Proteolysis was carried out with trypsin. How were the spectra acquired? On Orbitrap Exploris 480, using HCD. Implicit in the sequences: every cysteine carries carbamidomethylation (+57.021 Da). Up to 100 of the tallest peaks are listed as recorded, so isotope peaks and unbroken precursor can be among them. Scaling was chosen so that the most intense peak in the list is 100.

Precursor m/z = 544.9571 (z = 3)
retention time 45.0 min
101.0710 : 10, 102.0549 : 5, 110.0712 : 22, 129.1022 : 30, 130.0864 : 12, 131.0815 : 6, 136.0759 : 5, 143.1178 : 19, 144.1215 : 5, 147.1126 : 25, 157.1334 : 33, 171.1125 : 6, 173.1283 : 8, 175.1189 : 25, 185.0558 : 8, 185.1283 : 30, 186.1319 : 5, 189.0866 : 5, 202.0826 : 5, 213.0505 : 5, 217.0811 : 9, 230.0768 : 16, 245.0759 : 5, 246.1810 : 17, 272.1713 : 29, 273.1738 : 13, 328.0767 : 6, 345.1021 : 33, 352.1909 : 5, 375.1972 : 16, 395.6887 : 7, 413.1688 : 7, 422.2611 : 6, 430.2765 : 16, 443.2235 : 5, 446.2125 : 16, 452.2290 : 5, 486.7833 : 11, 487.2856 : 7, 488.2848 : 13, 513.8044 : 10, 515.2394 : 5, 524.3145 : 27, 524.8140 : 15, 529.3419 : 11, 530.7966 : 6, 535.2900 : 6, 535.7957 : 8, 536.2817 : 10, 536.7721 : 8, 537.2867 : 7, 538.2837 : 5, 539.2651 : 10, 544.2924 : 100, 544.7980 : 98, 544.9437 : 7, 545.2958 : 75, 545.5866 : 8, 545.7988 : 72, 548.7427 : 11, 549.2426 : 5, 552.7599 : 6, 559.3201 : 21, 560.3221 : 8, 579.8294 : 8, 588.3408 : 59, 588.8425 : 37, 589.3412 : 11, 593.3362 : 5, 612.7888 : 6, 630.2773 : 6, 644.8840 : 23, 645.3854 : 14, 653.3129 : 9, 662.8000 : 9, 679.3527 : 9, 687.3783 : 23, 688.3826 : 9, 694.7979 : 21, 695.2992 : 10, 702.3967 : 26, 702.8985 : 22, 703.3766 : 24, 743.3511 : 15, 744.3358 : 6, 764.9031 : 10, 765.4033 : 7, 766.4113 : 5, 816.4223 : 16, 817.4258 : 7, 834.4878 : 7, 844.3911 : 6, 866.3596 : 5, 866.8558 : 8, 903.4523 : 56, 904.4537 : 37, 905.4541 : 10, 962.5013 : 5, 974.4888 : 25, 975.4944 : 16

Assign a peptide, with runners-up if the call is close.
1. DNDIQGRPAHVAAIR	near certain, 99%

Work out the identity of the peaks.
101.0710: immonium Q
110.0712: immonium H
175.1189: y1
202.0826: a2
213.0505: b2-17
230.0768: b2
328.0767: b3-17
345.1021: b3
430.2765: y4
524.3145: y10^2+
524.8140: y10^2+ isotope
529.3419: y5
552.7599: b10^2+
579.8294: y11-17^2+
588.3408: y11^2+
588.8425: y11^2+ isotope
589.3412: y11^2+ 2nd isotope
644.8840: y12^2+
645.3854: y12^2+ isotope
702.3967: y13^2+
702.8985: y13^2+ isotope
834.4878: y8
Likely also present: IASEQAIAER, charge 2, m/z 544.29; its peaks: b2 185.1283, y3 375.1972, y4 488.2848, y5 559.3201, y6 687.3783, y7 816.4223, y8 903.4523, y9 974.4888